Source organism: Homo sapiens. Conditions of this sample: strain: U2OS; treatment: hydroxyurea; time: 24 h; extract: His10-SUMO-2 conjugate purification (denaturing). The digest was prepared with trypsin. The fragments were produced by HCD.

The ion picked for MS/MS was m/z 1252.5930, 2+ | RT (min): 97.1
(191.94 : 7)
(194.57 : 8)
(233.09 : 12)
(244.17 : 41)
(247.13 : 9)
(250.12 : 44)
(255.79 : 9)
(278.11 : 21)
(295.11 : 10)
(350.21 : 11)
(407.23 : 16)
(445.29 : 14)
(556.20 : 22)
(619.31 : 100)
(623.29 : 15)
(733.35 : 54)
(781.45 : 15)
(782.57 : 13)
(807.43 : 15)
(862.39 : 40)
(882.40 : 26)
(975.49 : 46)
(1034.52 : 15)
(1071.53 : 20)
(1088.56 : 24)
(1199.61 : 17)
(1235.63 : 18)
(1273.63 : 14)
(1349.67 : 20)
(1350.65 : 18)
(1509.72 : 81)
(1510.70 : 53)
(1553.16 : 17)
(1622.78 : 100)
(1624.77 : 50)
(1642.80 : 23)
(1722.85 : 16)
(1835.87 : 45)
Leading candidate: NYYDLNVLC(+57.02)NFLLENPDYPK
Chance of being right: 0.99
Mods: carbamidomethylation on C9; Elemental formula: C115H166N26O35S; Share of listed intensity explained: 73%; Bonds covered: 14 of 19; Protein: E3 ubiquitin-protein ligase RNF216 (RNF216, Q9NWF9); Residues whose order the peaks leave open: N1-Y2, Y3-D4, N6-V7, P16-D17, P19-K20
What each peak is:
| m/z | ion |
|---|---|
| 619.31 | y5 |
| 1622.78 | y13 |
| 1509.72 | y12 |
| 733.35 | y6 |
| 1624.77 | b13-18 |
| 975.49 | y8 |
| 1835.87 | y15 |
| 250.12 | a2 |
| 244.17 | y2 |
| 862.39 | y7 |
| 882.40 | b7 |
| 1088.56 | y9 |
| 1642.80 | b13 |
| 556.20 | b4 |
| 278.11 | b2 |
| 1071.53 | y9-17 |
| 1349.67 | y11 |
| 1235.63 | y10 |
| 407.23 | y3 |